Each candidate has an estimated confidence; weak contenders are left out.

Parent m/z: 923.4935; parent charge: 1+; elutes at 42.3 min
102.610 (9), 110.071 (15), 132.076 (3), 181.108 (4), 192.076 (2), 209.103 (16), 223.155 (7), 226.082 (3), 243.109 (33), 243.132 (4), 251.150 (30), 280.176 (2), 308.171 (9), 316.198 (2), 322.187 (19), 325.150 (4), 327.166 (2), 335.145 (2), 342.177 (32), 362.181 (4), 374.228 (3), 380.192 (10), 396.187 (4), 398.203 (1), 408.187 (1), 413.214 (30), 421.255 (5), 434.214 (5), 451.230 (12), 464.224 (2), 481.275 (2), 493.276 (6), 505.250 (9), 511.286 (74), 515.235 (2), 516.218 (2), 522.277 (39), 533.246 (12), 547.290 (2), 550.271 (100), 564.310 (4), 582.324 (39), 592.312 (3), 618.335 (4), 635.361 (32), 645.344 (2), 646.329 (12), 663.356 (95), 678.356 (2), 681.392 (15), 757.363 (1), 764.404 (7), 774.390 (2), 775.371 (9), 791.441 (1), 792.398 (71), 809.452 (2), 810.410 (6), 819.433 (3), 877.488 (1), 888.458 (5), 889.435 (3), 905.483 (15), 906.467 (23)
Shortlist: {"NQVAHLEL": 0.99}
Theoretical neutral mass: 922.4872 Da; Precursor mass error: -1.1 ppm; Intensity explained: 91%; Bond coverage: 7 of 7; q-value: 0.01; Residues whose order the peaks leave open: none
Ions assigned: 374.228 -> y3 | 511.286 -> y4 | 582.324 -> y5 | 681.392 -> y6 | 809.452 -> y7 | 243.109 -> b2 | 342.177 -> b3 | 413.214 -> b4 | 550.271 -> b5 | 663.356 -> b6 | 792.398 -> b7 | 243.132 -> y2-H2O | 493.276 -> y4-H2O | 564.310 -> y5-H2O | 791.441 -> y7-H2O | 396.187 -> b4-NH3 | 533.246 -> b5-NH3 | 645.344 -> b6-H2O | 646.329 -> b6-NH3 | 774.390 -> b7-H2O | 775.371 -> b7-NH3 | 522.277 -> a5 | 635.361 -> a6 | 764.404 -> a7 | 905.483 -> parent-H2O | 906.467 -> parent-NH3 | 181.108 -> int AH-CO | 209.103 -> int AH | 223.155 -> int HL-CO | 251.150 -> int HL | 308.171 -> int VAH | 322.187 -> int AHL | 362.181 -> int HLE-H2O | 380.192 -> int HLE | 421.255 -> int VAHL | 451.230 -> int AHLE | 110.071 -> imm. H

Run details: The specimen is from Homo sapiens. Experimental condition: strain: LP-1; material: cell line MHC class I immunopeptides; extract: sequential acetonitrile elution (mix). Take into account that no protease digestion was applied to these peptides. Note that the data were acquired on Q Exactive with HCD fragmentation.